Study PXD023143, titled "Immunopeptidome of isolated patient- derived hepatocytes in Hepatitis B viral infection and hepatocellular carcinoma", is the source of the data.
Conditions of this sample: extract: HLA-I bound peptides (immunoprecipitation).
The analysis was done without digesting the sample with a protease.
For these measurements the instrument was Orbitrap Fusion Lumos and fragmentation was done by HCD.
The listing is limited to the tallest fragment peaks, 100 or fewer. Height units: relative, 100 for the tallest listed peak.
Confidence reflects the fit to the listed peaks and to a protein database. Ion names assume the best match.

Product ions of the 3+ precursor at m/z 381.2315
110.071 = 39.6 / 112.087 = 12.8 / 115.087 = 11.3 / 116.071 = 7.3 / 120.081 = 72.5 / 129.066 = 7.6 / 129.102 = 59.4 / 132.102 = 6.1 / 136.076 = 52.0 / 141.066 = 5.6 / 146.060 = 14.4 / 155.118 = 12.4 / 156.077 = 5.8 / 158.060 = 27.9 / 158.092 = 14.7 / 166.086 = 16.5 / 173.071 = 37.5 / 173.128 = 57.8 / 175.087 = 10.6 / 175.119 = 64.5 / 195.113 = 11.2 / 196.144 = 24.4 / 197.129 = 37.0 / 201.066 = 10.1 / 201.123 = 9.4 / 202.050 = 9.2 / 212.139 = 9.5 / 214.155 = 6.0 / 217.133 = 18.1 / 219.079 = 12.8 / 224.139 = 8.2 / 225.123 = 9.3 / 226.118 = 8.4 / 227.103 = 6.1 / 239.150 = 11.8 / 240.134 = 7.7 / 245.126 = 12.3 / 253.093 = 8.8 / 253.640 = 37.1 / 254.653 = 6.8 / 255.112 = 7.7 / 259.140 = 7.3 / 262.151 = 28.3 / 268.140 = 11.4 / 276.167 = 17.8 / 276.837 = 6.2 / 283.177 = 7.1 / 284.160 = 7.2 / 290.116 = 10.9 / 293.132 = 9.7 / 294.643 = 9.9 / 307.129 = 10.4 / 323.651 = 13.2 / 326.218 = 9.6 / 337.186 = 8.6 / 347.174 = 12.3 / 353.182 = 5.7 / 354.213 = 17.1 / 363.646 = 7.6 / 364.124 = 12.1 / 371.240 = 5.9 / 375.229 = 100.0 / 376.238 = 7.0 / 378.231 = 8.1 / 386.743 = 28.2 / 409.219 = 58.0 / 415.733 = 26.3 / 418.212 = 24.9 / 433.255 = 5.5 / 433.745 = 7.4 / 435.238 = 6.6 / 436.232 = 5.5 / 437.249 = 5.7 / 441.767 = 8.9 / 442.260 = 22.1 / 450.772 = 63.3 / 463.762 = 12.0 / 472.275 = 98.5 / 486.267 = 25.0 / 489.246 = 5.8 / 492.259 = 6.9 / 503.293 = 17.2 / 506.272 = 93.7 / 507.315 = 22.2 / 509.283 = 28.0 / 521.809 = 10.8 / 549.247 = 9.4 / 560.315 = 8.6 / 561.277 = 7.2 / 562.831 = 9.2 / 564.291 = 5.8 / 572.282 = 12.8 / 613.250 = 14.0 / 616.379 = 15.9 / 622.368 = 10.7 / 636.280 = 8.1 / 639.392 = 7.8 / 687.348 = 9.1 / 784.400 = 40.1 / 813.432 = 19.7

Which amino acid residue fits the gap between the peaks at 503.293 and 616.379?
Gap of 113.086 observed, consistent with residue mass 113.084 for leucine or isoleucine (L/I).

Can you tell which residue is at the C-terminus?
Arginine [R].

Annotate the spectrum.
- 175.119: y1 +R
- 276.167: y2 +T
- 503.293: y4 +QV
- 616.379: y5 +L
- 386.743: y6++ +R
- 450.772: y7++ +Q
- 507.315: y8++ +L
- 639.392: b5
- 158.092: y1-NH3
- 259.140: y2-NH3
- 486.267: y4-NH3
- 378.231: y6-NH3++
- 441.767: y7-H2O++
- 442.260: y7-NH3++
- 224.139: b2-H2O
- 225.123: b2-NH3
- 353.182: b3-NH3
- 509.283: b4-NH3
- 254.653: b4-H2O++
- 622.368: b5-NH3
- 214.155: a2
- 112.087: immonium R-NH3

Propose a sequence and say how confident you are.
QLQRLQVTR
Estimated confidence: secure, 99%